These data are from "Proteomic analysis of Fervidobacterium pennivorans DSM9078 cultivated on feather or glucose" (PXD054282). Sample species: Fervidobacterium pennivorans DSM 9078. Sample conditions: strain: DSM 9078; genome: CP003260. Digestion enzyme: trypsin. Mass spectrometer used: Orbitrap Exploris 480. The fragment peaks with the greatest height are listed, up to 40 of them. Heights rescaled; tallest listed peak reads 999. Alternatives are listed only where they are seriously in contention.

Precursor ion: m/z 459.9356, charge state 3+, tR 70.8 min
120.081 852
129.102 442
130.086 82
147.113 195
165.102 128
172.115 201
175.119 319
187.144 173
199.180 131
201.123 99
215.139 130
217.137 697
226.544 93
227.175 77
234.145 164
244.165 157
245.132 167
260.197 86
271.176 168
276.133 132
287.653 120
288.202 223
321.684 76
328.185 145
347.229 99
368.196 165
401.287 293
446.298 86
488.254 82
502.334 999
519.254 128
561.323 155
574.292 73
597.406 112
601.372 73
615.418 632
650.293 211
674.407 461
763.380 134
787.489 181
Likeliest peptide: FQKDMILTIIR 99%
Modifications: none | Calculated mass: 1376.7850 Da | Error: -0.0 ppm | Backbone bonds with an ion: 8 of 10 | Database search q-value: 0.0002 | Taxon: Fervidobacterium pennivorans
Fragment matches:
- y1, 175.119
- y2, 288.202
- y3, 401.287
- y4, 502.334
- y5, 615.418
- b2, 276.133
- b4, 519.254
- b5, 650.293
- b6, 763.380
- y2-NH3, 271.176
- y5-H2O, 597.406
- int(LT-CO), 187.144
- int(IL-CO), 199.180
- int(LT), 215.139
- int(IL), 227.175
- int(KDMI), 488.254
- Imm-F, 120.081
Likely interfering peptide: MLIDVLSK (2+), giving y1 147.113, y2 234.145, b2 245.132, y3 347.229, y4 446.298, y5 561.323, y6 674.407, y7 787.489